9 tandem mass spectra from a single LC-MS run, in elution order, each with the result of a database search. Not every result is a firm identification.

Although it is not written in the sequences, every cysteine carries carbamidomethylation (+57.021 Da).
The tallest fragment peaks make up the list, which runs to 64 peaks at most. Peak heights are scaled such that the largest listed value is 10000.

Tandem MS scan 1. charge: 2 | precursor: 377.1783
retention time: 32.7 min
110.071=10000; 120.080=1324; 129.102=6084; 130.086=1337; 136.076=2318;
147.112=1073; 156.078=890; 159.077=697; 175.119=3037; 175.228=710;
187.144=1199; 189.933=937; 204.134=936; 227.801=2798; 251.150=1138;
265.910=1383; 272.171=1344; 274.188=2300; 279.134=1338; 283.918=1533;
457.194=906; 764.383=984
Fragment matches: none made
Candidate peptides: unknown
Observed mass: 752.342 Da

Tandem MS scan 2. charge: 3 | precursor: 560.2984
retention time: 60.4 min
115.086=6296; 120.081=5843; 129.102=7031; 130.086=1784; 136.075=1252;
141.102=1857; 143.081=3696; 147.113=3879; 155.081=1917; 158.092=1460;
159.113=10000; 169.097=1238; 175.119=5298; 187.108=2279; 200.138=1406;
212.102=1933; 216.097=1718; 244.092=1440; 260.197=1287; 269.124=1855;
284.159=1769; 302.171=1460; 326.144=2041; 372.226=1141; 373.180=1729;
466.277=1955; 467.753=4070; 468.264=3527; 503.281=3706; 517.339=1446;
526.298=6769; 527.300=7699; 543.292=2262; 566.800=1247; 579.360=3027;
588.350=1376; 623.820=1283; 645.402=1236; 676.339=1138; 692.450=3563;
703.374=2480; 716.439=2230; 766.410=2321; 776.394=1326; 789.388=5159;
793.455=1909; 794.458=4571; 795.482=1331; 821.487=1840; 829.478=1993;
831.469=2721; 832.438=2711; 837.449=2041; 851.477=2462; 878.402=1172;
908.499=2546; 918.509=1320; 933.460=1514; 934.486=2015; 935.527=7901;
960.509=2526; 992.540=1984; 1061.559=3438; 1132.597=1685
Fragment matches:
mz,ion
136.075,imm. Y
158.092,y1-NH3
175.119,y1
216.097,a2
244.092,b2
776.394,b7
832.438,y7
960.509,b9
1061.559,b10
Candidate peptides:
#1 DQLKAYGALTENVTR [0.90]
Elemental formula: C72H119N21O25 | Calculated mass: 1677.8686 Da | Error: +2.8 ppm | From protein: Mitogen-activated protein kinase kinase kinase 2 (Map3k2, Q61083) | Protein positions: 447-461 | Observed mass: 1677.873 Da

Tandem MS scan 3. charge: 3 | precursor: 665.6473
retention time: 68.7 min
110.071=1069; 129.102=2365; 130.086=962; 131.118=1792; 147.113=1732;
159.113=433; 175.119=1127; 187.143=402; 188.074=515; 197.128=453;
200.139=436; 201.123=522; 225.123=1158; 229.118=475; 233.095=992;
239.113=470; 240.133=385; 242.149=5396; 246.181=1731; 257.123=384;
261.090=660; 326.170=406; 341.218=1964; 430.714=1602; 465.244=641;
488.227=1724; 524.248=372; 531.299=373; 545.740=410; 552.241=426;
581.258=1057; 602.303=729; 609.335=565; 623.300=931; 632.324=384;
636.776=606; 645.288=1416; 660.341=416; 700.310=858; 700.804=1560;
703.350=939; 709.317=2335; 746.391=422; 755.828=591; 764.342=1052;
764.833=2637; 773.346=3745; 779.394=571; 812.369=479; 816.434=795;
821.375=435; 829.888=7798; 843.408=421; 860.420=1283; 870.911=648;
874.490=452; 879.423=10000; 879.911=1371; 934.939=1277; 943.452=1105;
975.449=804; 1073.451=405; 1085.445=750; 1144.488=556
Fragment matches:
mz,ion
110.071,imm. H
129.102,y1-H2O
130.086,y1-NH3
147.113,y1
233.095,a2
261.090,b2
465.244,y4
602.303,y5
703.350,y6
816.434,y7
Candidate peptides:
#1 MESTEKCEAIITHFNGK [0.90]
Elemental formula: C84H135N23O29S2 | Calculated mass: 1993.9237 Da | Error: -1.8 ppm | From protein: RNA-binding motif, single-stranded-interacting protein 2 (Rbms2, Q8VC70) | Protein positions: 184-200 | Observed mass: 1993.920 Da

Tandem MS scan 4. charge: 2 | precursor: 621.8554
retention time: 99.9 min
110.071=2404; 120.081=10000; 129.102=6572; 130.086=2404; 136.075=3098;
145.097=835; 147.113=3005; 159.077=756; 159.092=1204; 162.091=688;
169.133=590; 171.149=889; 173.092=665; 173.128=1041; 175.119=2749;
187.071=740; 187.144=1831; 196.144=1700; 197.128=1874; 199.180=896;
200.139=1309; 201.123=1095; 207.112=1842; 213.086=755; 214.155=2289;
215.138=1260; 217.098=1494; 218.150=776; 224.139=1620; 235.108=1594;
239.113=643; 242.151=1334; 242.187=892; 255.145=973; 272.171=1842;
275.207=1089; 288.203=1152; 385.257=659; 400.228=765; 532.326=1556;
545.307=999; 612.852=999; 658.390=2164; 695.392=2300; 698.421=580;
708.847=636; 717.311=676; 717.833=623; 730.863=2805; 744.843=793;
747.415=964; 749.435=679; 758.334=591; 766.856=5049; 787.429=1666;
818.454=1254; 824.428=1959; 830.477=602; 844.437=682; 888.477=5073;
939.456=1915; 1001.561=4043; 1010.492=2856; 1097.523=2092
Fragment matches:
mz,ion
175.119,y1
214.155,a2
224.139,b2-H2O
242.151,b2
288.203,y2
545.307,y4
612.852,p-H2O 2+
658.390,y5
787.429,y6
888.477,y7
1001.561,y8
Candidate peptides:
#1 QLITELQELR [0.99]
Elemental formula: C54H95N15O18 | Calculated mass: 1241.6980 Da | Error: -1.4 ppm | From protein: Kinetochore protein Spc24 (Spc24, Q9D083) | Protein positions: 103-112 | Observed mass: 1241.696 Da
Probable co-eluting peptide: FSADEYFIPR (2+, m/z 622.80): b2 235.108, y2 272.171, y3 385.257, y4 532.326, y5 695.392, y6 824.428, y7 939.456, y8 1010.492, y9 1097.523

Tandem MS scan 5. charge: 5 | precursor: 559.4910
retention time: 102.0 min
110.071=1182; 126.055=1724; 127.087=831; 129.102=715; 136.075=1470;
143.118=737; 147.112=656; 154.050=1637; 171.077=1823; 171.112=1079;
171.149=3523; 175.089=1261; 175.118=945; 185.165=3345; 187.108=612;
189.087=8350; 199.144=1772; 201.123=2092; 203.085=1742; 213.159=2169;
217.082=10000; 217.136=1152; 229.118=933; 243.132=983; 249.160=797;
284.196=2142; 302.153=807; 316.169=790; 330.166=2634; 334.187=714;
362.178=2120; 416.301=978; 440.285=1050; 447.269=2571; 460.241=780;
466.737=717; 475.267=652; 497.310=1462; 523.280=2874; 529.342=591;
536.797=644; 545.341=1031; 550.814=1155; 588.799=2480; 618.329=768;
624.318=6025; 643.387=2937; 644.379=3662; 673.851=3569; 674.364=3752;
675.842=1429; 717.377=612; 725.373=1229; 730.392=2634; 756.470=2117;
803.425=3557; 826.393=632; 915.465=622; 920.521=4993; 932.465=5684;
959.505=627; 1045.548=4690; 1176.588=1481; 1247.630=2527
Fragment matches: none made
Candidate peptides: no confident match
Observed mass: 2792.419 Da
Several fragments fit a peptide of similar m/z: SELVAMLEEEELRK (3+, m/z 559.29): y1 147.112, b2 217.082, b3 330.166, y3 416.301, y4 545.341, y6 803.425, y7 932.465, y8 1045.548, y9 1176.588, y10 1247.630

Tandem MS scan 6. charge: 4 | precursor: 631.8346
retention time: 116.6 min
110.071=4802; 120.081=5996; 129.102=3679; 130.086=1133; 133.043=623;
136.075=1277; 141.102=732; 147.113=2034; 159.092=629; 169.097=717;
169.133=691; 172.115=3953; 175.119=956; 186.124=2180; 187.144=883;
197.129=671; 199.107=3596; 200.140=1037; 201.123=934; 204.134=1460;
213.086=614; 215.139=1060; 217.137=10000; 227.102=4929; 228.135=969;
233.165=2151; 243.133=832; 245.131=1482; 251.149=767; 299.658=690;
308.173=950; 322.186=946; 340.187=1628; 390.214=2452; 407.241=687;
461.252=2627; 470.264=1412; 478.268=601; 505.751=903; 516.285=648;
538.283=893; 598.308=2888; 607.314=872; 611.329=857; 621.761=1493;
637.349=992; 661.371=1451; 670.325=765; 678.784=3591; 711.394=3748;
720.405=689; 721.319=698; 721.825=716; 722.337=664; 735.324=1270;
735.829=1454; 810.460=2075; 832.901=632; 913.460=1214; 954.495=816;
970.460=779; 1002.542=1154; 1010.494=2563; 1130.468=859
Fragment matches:
mz,ion
110.071,imm. H
175.119,y1
308.173,b3
407.241,b4
538.283,b5
611.329,y5
637.349,b6
954.495,y8
Candidate peptides:
#1 GLHVMVPDIVQMHIETLEAVHR [0.90]
Elemental formula: C111H182N32O31S2 | Calculated mass: 2523.3090 Da | Error: +0.1 ppm | From protein: Myotubularin-related protein 5 (Sbf1, Q6ZPE2) | Protein positions: 850-871 | Observed mass: 2523.309 Da
Probable co-eluting peptide: MLPELFQCHGSADNLVLHAWGK (4+, m/z 631.56): y1 147.113, y2 204.134, b2 245.131, y3 390.214, y4 461.252, y5 598.308, y6 711.394, y7 810.460

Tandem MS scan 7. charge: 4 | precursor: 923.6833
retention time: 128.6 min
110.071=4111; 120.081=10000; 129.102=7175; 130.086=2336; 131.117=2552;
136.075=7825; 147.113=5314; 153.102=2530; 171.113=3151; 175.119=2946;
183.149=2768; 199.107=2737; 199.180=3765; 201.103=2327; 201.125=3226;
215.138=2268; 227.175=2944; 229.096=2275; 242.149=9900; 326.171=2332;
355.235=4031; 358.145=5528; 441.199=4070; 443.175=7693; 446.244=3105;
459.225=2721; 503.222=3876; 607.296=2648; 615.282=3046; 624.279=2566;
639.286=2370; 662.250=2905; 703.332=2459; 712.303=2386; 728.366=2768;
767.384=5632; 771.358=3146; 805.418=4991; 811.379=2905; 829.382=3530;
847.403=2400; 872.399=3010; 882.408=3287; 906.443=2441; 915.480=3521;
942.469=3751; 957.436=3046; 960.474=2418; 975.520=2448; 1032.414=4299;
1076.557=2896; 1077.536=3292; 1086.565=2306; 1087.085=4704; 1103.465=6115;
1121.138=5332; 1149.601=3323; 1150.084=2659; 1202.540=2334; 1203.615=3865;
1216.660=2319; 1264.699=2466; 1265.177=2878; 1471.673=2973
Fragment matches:
mz,ion
120.081,imm. F
129.102,y1-H2O
130.086,y1-NH3
136.075,imm. Y
147.113,y1
201.125,b2
242.149,internal AVA
443.175,internal PTED
503.222,internal PYNQ
624.279,y5
703.332,b6
771.358,y6
872.399,y7
957.436,y17 2+
1032.414,y8
1103.465,y9
1202.540,y10
1471.673,y13
Candidate peptides:
#1 SLPYNQPGTCYTLVALPTEDPTAVACTFSCVMK [0.90]
Elemental formula: C161H251N39O52S4 | Calculated mass: 3690.7078 Da | Error: -1.0 ppm | From protein: Coatomer subunit gamma-1 (Copg1, Q9QZE5) | Protein positions: 697-729 | Observed mass: 3690.704 Da

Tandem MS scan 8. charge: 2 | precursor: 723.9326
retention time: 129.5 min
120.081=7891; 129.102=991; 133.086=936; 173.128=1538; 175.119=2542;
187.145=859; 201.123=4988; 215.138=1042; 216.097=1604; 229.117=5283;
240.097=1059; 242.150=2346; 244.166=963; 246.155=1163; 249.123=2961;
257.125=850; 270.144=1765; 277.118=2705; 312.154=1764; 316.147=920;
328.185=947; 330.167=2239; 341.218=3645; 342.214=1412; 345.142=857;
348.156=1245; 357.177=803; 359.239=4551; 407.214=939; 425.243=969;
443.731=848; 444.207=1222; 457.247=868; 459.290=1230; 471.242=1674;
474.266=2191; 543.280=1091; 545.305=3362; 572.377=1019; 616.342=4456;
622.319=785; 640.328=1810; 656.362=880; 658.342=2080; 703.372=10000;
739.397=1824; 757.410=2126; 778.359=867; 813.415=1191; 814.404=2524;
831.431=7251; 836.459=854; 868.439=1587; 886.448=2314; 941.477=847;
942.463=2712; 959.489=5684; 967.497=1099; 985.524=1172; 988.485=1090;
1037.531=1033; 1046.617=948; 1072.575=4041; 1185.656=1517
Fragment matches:
mz,ion
120.081,imm. F
129.102,y1-H2O
173.128,a2
201.123,b2
270.144,b3-H2O
459.290,y5
572.377,y6
1046.617,y10
Candidate peptides:
#1 LSSLDVFIIGAIAK [0.90]
Elemental formula: C68H115N15O19 | Calculated mass: 1445.8494 Da | Error: +0.9 ppm | From protein: Peroxisomal membrane protein PMP34 (Slc25a17, O70579) | Protein positions: 200-213 | Observed mass: 1445.851 Da
Probable co-eluting peptide: VETLSQVEVILQQSAADIAR (3+, m/z 724.06): y1 175.119, b2 229.117, y2 246.155, b3 330.167, y3 359.239, y4 474.266, y5 545.305, y6 616.342, b6 658.342, y7 703.372, b7 757.410, y8 831.431, b8 886.448, y9 959.489, b9 985.524, y10 1072.575, y11 1185.656

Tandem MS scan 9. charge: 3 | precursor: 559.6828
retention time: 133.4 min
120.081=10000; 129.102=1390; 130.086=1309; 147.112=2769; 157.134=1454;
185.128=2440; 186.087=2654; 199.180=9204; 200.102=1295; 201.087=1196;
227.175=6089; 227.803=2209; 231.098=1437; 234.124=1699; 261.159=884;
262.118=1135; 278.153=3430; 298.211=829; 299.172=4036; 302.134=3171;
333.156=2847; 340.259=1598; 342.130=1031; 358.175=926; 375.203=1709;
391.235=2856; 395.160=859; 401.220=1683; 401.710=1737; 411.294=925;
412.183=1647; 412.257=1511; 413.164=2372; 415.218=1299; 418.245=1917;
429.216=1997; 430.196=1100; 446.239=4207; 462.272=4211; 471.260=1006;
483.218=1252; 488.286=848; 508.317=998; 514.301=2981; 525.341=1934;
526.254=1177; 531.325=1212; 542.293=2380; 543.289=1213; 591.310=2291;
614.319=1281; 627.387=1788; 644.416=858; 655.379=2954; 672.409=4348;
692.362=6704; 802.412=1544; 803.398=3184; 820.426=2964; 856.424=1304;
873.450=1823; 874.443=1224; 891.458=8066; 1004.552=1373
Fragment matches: none made
Candidate peptides: unidentified
Observed mass: 1676.027 Da
Several fragments fit a peptide of similar m/z: ILLANFLAQTEALMK (3+, m/z 559.32): y1 147.112, b2 227.175, y2 278.153, b3 340.259, y3 391.235, b4 411.294, y4 462.272, b5 525.341, b6 672.409, y6 692.362, y7 820.426, y8 891.458

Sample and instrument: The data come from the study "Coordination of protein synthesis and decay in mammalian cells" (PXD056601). The sample was obtained from Mus musculus. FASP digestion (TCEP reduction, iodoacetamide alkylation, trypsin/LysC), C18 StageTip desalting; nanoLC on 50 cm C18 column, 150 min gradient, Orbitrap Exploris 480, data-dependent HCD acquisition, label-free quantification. Digestion: trypsin. MS2 spectra: HCD, acquired on Orbitrap Exploris 480.